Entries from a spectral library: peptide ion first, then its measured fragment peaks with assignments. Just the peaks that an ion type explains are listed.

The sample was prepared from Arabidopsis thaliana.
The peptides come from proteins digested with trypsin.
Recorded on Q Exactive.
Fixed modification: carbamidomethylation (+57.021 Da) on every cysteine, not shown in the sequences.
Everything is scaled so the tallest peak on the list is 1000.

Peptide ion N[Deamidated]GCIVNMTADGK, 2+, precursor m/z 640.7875
mz: 129.103, int: 501 [y1-H2O];
mz: 130.087, int: 187 [y1-NH3];
mz: 133.044, int: 591 [C(cam) immonium];
mz: 147.113, int: 250 [y1];
mz: 173.057, int: 120 [b2];
mz: 186.126, int: 118 [y2-H2O];
mz: 204.135, int: 390 [y2];
mz: 214.120, int: 126 [int VN];
mz: 246.129, int: 325 [int CI-CO];
mz: 274.123, int: 113 [int CI];
mz: 305.093, int: 310 [a3];
mz: 315.077, int: 148 [b3-H2O];
mz: 319.162, int: 330 [y3];
mz: 333.088, int: 927 [b3];
mz: 390.200, int: 311 [y4];
mz: 418.177, int: 183 [a4];
mz: 446.168, int: 159 [b4];
mz: 491.250, int: 476 [y5];
mz: 622.290, int: 303 [y6];
mz: 736.333, int: 733 [y7];
mz: 835.402, int: 1000 [y8];
mz: 948.490, int: 330 [y9]
ID confidence: 0.98